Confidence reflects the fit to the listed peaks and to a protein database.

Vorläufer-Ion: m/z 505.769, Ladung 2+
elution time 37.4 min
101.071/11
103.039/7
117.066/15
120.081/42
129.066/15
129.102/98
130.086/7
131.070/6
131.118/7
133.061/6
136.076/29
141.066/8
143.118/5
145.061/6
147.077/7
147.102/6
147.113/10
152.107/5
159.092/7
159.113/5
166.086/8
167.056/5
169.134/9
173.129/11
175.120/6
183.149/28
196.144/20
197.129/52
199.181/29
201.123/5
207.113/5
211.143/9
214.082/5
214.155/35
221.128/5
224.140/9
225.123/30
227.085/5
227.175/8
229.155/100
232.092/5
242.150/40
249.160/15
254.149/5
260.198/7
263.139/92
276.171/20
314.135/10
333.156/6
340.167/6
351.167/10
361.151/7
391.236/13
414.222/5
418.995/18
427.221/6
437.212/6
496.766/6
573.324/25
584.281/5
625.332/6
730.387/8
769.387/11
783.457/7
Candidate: QLGSSFKPF
P(correct): 0.99
Elemental formula: C48H71N11O13; Share of listed intensity explained: 32%; Bond coverage: 5 of 8; Observed mass: 1009.523 Da; Cleavage: one end was not made by the enzyme
Interpreted peaks:
101.071/11 a1
103.039/7 ?
117.066/15 ?
120.081/42 imm F
129.066/15 ?
129.102/98 ?
130.086/7 ?
131.070/6 ?
131.118/7 ?
133.061/6 ?
136.076/29 ?
141.066/8 ?
143.118/5 ?
145.061/6 ?
147.077/7 ?
147.102/6 ?
147.113/10 ?
152.107/5 ?
159.092/7 ?
159.113/5 ?
166.086/8 y1
167.056/5 ?
169.134/9 ?
173.129/11 ?
175.120/6 ?
183.149/28 ?
196.144/20 ?
197.129/52 ?
199.181/29 ?
201.123/5 ?
207.113/5 ?
211.143/9 ?
214.082/5 int(GSS-H2O)
214.155/35 a2
221.128/5 ?
224.140/9 b2-H2O
225.123/30 b2-NH3
227.085/5 ?
227.175/8 ?
229.155/100 ?
232.092/5 int(GSS)
242.150/40 b2
249.160/15 ?
254.149/5 ?
260.198/7 ?
263.139/92 y2
276.171/20 ?
314.135/10 ?
333.156/6 ?
340.167/6 ?
351.167/10 ?
361.151/7 ?
391.236/13 y3
414.222/5 b8-H2O 2+
418.995/18 ?
427.221/6 ?
437.212/6 ?
496.766/6 prec-H2O 2+
573.324/25 ?
584.281/5 ?
625.332/6 y5
730.387/8 b7-H2O
769.387/11 y7
783.457/7 ?

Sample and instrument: Enzyme: trypsin. Tandem mass spectra were obtained on Q Exactive HF by means of HCD fragmentation.